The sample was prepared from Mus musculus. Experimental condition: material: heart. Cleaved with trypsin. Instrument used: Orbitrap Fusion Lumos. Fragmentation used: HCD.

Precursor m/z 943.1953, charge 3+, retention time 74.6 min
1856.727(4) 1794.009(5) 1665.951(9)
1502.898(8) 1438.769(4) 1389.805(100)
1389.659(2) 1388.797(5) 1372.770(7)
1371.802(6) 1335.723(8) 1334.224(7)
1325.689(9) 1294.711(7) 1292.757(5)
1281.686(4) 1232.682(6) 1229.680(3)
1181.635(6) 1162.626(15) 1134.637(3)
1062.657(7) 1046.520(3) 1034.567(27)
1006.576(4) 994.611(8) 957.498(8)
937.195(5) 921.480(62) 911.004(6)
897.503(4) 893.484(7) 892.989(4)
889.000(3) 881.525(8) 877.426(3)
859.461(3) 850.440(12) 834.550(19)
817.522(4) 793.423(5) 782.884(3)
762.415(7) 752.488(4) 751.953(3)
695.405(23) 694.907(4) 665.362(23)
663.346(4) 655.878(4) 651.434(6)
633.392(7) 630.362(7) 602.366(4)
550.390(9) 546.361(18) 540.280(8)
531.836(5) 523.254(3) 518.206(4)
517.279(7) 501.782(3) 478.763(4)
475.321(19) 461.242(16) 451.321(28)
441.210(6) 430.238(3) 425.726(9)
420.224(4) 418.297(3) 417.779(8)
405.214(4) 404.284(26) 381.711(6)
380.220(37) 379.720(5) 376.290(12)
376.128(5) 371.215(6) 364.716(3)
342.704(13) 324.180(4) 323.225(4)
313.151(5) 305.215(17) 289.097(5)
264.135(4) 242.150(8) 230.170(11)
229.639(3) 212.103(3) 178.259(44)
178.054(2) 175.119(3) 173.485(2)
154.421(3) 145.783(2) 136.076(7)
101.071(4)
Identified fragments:
451.321: y(1) +K(+304.21)
834.550: y(4) +QVR
417.779: y(4)^2
1062.657: y(6) +LD
531.836: y(6)^2
1292.757: y(8) +TE
1389.805: y(9) +P
695.405: y(9)^2
1502.898: y(10) +I
751.953: y(10)^2
1665.951: y(11) +Y
1794.009: y(12) +Q
897.503: y(12)^2
404.284: b(1) +(+304.21)-V
475.321: b(2) +A
546.361: b(3) +A
633.392: b(4) +S
793.423: b(5) +C(+57.02)
850.440: b(6) +G
921.480: b(7) +A
1034.567: b(8) +I
1162.626: b(9) +Q
1325.689: b(10) +Y
1438.769: b(11) +I
817.522: y(4)-NH3
1371.802: y(9)-H2O
1372.770: y(9)-NH3
889.000: y(12)-NH3^2
376.290: a(1)
893.484: a(7)
1006.576: a(8)
937.195: prec-H2O^3
242.150: internal IQ
289.097: internal C(+57.02)GA
376.128: internal ASC(+57.02)G
405.214: internal IQY
101.071: immonium Q
136.076: immonium Y
305.215: intact tag
Sequence: (+304.21)-VAASC(+57.02)GAIQYIPTELDQVRK(+304.21) (confidence 98%)
Modifications: a TMTpro tag on the N-terminus, carbamidomethylation on C5 and a TMTpro tag on K20
Molecular formula: C112[13C]14H209N29[15N]4O37S
Cleavages seen: 15 of 19
Protein match: Eukaryotic translation initiation factor 3 subunit M (Eif3m, Q99JX4)
Neutral mass: 2826.564 Da
Stretches of unproven order: T13-E14, L15-D16, Q17-R19
Likely also present: (+304.21)-ISC(+57.02)PPPPQIPNTQVIETTVK(+304.21), charge 3, m/z 943.21; its peaks: y(2) 550.390, y(3) 651.434, b(3) 665.362, y(4) 752.488, b(4) 762.415, y(5) 881.525, y(6) 994.611, b(8) 1181.635, b(9) 1294.711